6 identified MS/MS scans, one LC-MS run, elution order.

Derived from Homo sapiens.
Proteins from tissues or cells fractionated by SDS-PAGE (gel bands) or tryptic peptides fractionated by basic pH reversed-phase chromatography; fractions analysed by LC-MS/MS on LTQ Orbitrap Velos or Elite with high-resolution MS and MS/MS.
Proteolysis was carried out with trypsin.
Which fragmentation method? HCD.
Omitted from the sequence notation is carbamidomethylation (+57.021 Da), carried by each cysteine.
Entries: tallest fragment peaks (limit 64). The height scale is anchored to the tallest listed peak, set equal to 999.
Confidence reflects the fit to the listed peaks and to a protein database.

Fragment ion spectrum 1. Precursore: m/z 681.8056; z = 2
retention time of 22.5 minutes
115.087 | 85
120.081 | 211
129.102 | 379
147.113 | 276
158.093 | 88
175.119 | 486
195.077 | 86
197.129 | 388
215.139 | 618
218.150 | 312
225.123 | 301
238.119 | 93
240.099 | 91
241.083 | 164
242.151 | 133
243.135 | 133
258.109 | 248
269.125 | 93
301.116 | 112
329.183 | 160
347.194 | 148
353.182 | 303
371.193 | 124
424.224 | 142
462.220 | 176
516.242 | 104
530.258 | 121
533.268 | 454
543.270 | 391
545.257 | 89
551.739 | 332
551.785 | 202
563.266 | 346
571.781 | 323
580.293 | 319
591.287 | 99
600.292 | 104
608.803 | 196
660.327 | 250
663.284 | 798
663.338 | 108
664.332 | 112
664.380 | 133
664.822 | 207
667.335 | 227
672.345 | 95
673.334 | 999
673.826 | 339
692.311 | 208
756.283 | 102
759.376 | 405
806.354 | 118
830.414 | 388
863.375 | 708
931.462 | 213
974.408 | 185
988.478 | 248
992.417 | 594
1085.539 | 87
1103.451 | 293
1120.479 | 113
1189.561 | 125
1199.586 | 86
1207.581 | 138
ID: ELQEGNETDEAK
Confidence in the match: 0.99
Error: +1.5 ppm
From protein: Sodium channel protein type 7 subunit alpha (SCN7A, Q01118)
Residues: 421-432
Protein's organism: Homo sapiens
Ion assignments: 147.113 y1 | 218.150 y2 | 347.194 y3 | 462.220 y4 | 563.266 y5 | 692.311 y6 | 806.354 y7 | 863.375 y8 | 992.417 y9 | 1120.479 y10 | 243.135 b2 | 371.193 b3 | 129.102 y1-18 | 329.183 y3-18 | 545.257 y5-18 | 974.408 y9-18 | 1103.451 y10-17 | 551.739 y10-18^2 | 225.123 b2-18 | 353.182 b3-18 | 215.139 a2 | 301.116 internal EGN

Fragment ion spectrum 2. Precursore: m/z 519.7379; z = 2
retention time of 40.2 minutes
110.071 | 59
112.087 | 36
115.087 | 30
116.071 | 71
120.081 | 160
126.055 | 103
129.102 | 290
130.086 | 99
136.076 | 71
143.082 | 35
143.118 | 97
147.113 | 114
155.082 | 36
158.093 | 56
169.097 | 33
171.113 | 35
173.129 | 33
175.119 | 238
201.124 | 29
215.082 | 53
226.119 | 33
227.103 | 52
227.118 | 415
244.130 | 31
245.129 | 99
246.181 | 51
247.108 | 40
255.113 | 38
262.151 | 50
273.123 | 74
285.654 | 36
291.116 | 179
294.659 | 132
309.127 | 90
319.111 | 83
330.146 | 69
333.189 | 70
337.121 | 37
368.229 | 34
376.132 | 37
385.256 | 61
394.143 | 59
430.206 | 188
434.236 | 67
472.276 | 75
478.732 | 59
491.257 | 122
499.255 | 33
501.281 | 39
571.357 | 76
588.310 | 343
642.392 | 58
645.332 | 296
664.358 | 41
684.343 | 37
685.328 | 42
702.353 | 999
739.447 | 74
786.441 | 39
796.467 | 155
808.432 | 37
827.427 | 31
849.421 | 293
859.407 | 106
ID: (ac)-M(ox)FGGPGTASR
Confidence in the match: 0.99
Error: +1.2 ppm
From protein: Vimentin (VIM, P08670)
Residues: 14-23
Protein's organism: Homo sapiens
Ion assignments: 175.119 y1 | 262.151 y2 | 333.189 y3 | 434.236 y4 | 491.257 y5 | 588.310 y6 | 294.659 y6^2 | 645.332 y7 | 702.353 y8 | 849.421 y9 | 337.121 b2 | 394.143 b3 | 158.093 y1-17 | 285.654 y6-18^2 | 684.343 y8-18 | 685.328 y8-17 | 273.123 b2-64 | 319.111 b2-18 | 330.146 b3-64 | 376.132 b3-18 | 309.127 a2 | 155.082 internal GP | 112.087 imm(R-17) | 120.081 imm(F)

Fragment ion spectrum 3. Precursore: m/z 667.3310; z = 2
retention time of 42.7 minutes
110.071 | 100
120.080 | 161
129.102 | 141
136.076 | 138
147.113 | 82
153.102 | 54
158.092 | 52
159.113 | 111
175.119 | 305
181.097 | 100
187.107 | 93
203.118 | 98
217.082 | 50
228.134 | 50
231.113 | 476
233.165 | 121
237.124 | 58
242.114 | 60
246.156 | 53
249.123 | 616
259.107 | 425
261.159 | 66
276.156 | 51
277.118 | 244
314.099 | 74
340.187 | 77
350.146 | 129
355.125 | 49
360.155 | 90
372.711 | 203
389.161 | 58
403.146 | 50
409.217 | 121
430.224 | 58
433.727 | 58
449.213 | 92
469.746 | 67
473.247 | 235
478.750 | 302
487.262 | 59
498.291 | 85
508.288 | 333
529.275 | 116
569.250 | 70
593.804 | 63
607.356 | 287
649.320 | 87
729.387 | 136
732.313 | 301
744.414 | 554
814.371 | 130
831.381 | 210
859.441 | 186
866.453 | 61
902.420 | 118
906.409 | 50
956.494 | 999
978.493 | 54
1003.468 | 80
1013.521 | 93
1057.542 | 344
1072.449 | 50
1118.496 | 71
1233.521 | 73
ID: (ac)-SFTPDHVVYAR
Confidence in the match: 0.99
Error: +0.9 ppm
From protein: Caveolae-associated protein 1 (CAVIN1, Q6NZI2)
Residues: 300-310
Protein's organism: Homo sapiens
Ion assignments: 175.119 y1 | 246.156 y2 | 409.217 y3 | 508.288 y4 | 607.356 y5 | 744.414 y6 | 372.711 y6^2 | 859.441 y7 | 430.224 y7^2 | 956.494 y8 | 478.750 y8^2 | 1057.542 y9 | 529.275 y9^2 | 277.118 b2 | 158.092 y1-17 | 469.746 y8-18^2 | 593.804 y10-18^2 | 259.107 b2-18 | 360.155 b3-18 | 249.123 a2 | 350.146 internal PDH | 449.213 internal PDHV | 110.071 imm(H) | 120.080 imm(F) | 136.076 imm(Y)

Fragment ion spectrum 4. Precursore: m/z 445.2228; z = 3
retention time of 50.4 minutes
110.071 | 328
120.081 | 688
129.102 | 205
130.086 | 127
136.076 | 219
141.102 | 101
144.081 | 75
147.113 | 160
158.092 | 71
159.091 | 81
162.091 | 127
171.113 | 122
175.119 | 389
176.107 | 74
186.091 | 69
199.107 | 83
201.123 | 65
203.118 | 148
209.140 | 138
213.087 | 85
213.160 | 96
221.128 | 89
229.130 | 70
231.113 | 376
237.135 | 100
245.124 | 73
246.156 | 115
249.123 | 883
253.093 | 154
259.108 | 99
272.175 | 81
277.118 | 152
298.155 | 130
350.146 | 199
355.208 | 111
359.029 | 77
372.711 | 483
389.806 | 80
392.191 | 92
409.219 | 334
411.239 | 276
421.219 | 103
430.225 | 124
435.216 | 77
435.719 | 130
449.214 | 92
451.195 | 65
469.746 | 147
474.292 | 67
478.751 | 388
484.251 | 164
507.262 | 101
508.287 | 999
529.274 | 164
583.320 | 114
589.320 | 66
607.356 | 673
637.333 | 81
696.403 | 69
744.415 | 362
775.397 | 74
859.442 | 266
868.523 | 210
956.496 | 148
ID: (ac)-SFTPDHVVYAR
Confidence in the match: 0.99
Error: +0.2 ppm
From protein: Caveolae-associated protein 1 (CAVIN1, Q6NZI2)
Residues: 300-310
Protein's organism: Homo sapiens
Ion assignments: 175.119 y1 | 246.156 y2 | 409.219 y3 | 508.287 y4 | 607.356 y5 | 744.415 y6 | 372.711 y6^2 | 859.442 y7 | 430.225 y7^2 | 956.496 y8 | 478.751 y8^2 | 529.274 y9^2 | 277.118 b2 | 158.092 y1-17 | 229.130 y2-17 | 392.191 y3-17 | 421.219 y7-18^2 | 469.746 y8-18^2 | 259.108 b2-18 | 249.123 a2 | 171.113 internal TP-28 | 199.107 internal TP | 209.140 internal HV-28 | 213.087 internal PD | 237.135 internal HV | 253.093 internal DH | 350.146 internal PDH | 449.214 internal PDHV | 451.195 internal TPDH | 110.071 imm(H) | 120.081 imm(F) | 136.076 imm(Y)

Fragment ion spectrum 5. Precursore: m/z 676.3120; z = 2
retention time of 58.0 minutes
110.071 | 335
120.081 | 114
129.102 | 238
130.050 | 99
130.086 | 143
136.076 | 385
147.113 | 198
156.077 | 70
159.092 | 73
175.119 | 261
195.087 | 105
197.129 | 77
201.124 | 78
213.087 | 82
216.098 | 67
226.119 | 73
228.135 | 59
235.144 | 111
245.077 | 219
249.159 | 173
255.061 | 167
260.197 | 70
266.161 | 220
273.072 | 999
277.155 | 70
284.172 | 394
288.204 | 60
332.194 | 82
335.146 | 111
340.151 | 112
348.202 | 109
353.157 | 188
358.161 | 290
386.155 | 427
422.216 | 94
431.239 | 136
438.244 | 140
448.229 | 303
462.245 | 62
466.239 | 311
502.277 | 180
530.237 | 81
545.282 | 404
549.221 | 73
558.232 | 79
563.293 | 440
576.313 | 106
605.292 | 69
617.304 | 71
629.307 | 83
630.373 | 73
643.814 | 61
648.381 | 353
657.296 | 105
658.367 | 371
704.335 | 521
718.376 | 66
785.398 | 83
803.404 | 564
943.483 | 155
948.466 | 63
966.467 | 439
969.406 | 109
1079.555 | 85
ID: (ac)-DDLYVSDAFHK
Confidence in the match: 0.99
Error: +0.2 ppm
From protein: Antithrombin-III (SERPINC1, P01008)
Residues: 392-402
Protein's organism: Homo sapiens
Ion assignments: 147.113 y1 | 284.172 y2 | 431.239 y3 | 502.277 y4 | 617.304 y5 | 704.335 y6 | 803.404 y7 | 966.467 y8 | 1079.555 y9 | 273.072 b2 | 386.155 b3 | 549.221 b4 | 129.102 y1-18 | 130.086 y1-17 | 266.161 y2-18 | 785.398 y7-18 | 948.466 y8-18 | 255.061 b2-18 | 130.050 a1 | 245.077 a2 | 358.161 a3 | 249.159 internal LY-28 | 277.155 internal LY | 110.071 imm(H) | 120.081 imm(F) | 136.076 imm(Y)

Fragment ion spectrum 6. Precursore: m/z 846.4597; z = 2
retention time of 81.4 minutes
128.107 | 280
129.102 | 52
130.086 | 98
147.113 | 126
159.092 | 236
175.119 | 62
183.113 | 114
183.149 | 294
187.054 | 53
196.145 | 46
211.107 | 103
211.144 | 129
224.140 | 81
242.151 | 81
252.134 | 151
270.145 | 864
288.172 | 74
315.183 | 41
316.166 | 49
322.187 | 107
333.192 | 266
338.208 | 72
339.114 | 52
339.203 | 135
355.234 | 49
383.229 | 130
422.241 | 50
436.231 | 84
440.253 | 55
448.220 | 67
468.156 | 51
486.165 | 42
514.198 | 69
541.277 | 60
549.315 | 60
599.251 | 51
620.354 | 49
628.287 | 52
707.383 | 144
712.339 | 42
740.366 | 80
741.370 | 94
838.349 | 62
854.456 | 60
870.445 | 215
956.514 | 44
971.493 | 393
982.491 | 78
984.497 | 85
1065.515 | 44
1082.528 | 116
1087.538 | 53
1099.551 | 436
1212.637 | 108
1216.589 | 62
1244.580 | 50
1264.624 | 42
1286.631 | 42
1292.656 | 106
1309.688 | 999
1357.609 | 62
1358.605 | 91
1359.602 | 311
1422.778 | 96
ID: (ac)-INLPIQTYSALNFR
Confidence in the match: 0.99
Error: +0.3 ppm
From protein: Desmin (DES, P17661)
Residues: 416-429
Protein's organism: Homo sapiens
Ion assignments: 175.119 y1 | 322.187 y2 | 436.231 y3 | 549.315 y4 | 620.354 y5 | 707.383 y6 | 870.445 y7 | 971.493 y8 | 1099.551 y9 | 1212.637 y10 | 1309.688 y11 | 1422.778 y12 | 270.145 b2 | 383.229 b3 | 1082.528 y9-17 | 541.277 y9-18^2 | 1292.656 y11-17 | 252.134 b2-18 | 128.107 a1 | 242.151 a2 | 355.234 a3 | 183.149 internal LP-28 | 211.144 internal LP | 339.203 internal PIQ | 440.253 internal PIQT